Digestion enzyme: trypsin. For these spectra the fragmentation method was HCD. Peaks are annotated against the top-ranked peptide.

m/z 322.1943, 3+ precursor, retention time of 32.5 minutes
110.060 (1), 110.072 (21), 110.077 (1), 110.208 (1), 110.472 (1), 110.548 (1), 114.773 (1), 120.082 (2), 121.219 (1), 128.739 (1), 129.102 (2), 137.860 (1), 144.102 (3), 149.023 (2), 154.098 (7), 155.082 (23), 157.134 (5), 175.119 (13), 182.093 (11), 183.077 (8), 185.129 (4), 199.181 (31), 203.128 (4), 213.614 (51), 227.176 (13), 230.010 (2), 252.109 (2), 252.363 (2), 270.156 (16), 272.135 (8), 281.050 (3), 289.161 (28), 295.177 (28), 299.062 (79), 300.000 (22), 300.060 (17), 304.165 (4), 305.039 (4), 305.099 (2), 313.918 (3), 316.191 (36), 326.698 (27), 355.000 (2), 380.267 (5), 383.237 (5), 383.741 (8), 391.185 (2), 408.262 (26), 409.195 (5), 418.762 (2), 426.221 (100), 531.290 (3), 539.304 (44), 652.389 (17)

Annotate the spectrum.
y1 +R at 175.119 | y2 +N at 289.161 | y3 +H at 426.221 | y3(2+) at 213.614 | y4 +I at 539.304 | y4(2+) at 270.156 | y5 +L at 652.389 | y5(2+) at 326.698 | y6(2+) +L at 383.237 | y7(2+) +A at 418.762 | y2-NH3 at 272.135 | y3-NH3 at 409.195 | b2-H2O at 182.093 | b2-NH3 at 183.077 | b3-H2O at 295.177 | b4-H2O at 408.262 | parent-H2O(3+) at 316.191 | internal-AL-CO at 157.134 | internal-AL at 185.129 | internal-LL-CO at 199.181 | internal-LL at 227.176 | internal-HN at 252.109 | H immonium at 110.072

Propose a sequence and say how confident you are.
QALLIHNR
Confidence in the match: confident, 99%

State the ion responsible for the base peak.
m/z 426.221, ion y3, the last 3 residues (HNR), charge 1+.

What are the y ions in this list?
y1, y2, y3, y4, y5, y6 and y7.

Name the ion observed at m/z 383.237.
The peak at m/z 383.237 comes from y6(2+), that is, the last 6 residues (LLIHNR), charge 2+.